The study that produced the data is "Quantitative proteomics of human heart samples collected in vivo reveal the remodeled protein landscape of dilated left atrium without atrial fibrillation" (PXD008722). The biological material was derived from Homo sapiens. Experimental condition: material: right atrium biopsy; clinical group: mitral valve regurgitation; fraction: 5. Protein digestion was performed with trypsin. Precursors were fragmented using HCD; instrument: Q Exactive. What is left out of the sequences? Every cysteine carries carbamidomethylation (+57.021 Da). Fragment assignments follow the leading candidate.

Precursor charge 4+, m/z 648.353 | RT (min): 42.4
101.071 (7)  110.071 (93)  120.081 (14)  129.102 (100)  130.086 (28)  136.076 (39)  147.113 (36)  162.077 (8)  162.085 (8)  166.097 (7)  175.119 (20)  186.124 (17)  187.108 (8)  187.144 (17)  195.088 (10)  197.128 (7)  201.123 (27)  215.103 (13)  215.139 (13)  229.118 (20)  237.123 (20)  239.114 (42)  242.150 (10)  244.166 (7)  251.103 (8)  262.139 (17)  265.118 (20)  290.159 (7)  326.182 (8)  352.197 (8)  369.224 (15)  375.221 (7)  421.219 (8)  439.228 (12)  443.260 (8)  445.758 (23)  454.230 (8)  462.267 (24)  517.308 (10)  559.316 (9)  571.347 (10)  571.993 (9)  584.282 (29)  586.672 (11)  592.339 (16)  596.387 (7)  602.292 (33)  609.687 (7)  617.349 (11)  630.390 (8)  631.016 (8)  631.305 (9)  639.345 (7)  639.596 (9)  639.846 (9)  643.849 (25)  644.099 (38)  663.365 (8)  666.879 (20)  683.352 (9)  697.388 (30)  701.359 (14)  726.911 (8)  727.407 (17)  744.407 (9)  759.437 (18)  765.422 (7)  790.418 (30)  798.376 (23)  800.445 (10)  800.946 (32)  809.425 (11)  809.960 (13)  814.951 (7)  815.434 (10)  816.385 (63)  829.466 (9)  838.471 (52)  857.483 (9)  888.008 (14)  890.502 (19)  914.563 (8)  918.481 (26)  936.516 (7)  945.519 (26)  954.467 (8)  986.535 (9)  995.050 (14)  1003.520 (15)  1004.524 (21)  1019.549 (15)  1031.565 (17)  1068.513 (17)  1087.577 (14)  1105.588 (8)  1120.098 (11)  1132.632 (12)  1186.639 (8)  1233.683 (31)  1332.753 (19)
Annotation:
imm(H): 110.071
y1-H2O+: 129.102
y1-NH3+: 130.086
imm(Y): 136.076
y1+: 147.113
int(GK): 186.124
int(VD-CO): 187.108
int(TL-CO): 187.144
int(PV): 197.128
int(LS): 201.123
int(VD): 215.103
int(TL): 215.139
int(ID): 229.118
b2+: 239.114
int(SY): 251.103
y2+: 262.139
b3+: 352.197
y3+: 375.221
b4-H2O+: 421.219
b4+: 439.228
y7++: 445.758
y15+++: 559.316
y5+: 571.347
b5-H2O+: 584.282
y16+++: 592.339
b5+: 602.292
y10++: 617.349
p-H2O++++: 643.849
p-NH3++++: 644.099
y11++: 666.879
b6-H2O+: 683.352
b6+: 701.359
y13++: 759.437
b7-H2O+: 798.376
y14++: 809.960
b22+++: 815.434
b7+: 816.385
y15-H2O++: 829.466
y15++: 838.471
y16++: 888.008
y7+: 890.502
y17-H2O++: 936.516
y17++: 945.519
b9-H2O+: 954.467
y18-NH3++: 986.535
y18++: 995.050
y8+: 1019.549
y20++: 1120.098
y9+: 1132.632
y10+: 1233.683
y11+: 1332.753
Candidate peptides: {"HTLSYVDVGTGKVTLEYRPVIDK": "99%"}
PTMs: none
Calculated mass: 2589.3803 Da
Intensity explained: 65%
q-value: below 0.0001
Observed mass: 2589.383 Da